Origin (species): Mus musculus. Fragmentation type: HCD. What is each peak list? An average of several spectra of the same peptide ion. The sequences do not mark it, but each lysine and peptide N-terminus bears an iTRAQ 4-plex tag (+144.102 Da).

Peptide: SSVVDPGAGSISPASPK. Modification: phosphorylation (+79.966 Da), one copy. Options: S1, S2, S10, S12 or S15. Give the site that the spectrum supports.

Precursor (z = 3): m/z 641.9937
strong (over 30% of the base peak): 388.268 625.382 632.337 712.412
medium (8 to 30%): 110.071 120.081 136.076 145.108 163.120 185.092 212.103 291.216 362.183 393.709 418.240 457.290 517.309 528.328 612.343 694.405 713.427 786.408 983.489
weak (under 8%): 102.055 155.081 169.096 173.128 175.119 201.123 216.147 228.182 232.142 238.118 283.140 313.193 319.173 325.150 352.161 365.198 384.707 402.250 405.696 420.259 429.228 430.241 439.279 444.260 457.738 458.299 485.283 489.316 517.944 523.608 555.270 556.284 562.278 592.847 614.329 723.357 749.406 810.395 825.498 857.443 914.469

The modification must be on S15, not on S12, to fit y5++ at 362.183, y3+ at 555.270 and y5+ at 723.357. Checked against y5++ at 362.183, y5+ at 723.357 and y6+ at 810.395: S15 fits, no fit for S10. Evidence: b3+ at 418.240, b5+ at 632.337 and b7+ at 786.408. Fits S15. Does not fit S2. Answer: S15 (SSVVDPGAGSISPAS[Phospho]PK).

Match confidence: high, 99%
Assigned peaks:
291.216,y1+ +K
388.268,y2+ +P
555.270,y3+ +S[Phospho]
723.357,y5+ +PA
362.183,y5++
810.395,y6+ +S
405.696,y6++
232.142,b1+ +S
319.173,b2+ +S
418.240,b3+ +V
517.309,b4+ +V
632.337,b5+ +D
786.408,b7+ +PG
857.443,b8+ +A
914.469,b9+ +G
457.290,y3-H3PO4+
528.328,y4-H3PO4+
625.382,y5-H3PO4+
313.193,y5-H3PO4++
712.412,y6-H3PO4+
825.498,y7-H3PO4+
485.283,y9-H3PO4++
614.329,b5-H2O+
983.489,b10-H2O+
489.316,a4+
155.081,PG internal
169.096,PA internal
173.128,SI-CO internal
185.092,SP internal
201.123,SI internal
283.140,PGAG internal
145.108,cleaved tag
458.299,y3-H3PO4+ iso1
713.427,y6-H3PO4+ iso1